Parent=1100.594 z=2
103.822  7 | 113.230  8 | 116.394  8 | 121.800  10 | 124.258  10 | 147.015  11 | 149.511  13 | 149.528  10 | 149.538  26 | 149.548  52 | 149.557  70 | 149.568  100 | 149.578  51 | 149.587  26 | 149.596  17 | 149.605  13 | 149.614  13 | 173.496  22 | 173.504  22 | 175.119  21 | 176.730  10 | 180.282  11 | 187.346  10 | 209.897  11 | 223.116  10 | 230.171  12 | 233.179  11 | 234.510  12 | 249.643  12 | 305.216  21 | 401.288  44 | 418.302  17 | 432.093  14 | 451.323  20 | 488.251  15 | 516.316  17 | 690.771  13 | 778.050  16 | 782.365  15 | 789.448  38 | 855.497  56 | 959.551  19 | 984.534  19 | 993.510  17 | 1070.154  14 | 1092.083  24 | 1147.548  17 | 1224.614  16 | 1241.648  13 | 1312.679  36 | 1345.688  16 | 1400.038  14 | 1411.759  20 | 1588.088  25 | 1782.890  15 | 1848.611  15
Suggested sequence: [TMTpro]-LNEQVAQEEPLEDLLR
Match confidence: confident
Not ruled out: nothing close
Modifications: a TMTpro tag on the N-terminus | Molecular formula: C89[13C]7H159N23[15N]2O33 | Species: Mus musculus | Residues the ladder does not order: N2-Q4, Q7-E8, P10-E12
Assigned peaks: y1 (175.119), y3 (401.288), y4 (516.316), y7 (855.497), y8 (984.534), y10 (1241.648), y11 (1312.679), y12 (1411.759), y15 (1782.890), b1 (418.302), b4 (789.448), b6 (959.551), b9 (1345.688), y10-NH3 (1224.614), precursor-NH3++ (1092.083), tag ion (305.216)

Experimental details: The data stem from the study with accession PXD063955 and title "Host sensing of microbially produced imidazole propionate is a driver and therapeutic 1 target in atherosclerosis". This one is from Mus musculus. Proteins were proteolysed with trypsin. Run on Orbitrap Fusion, fragmented with HCD.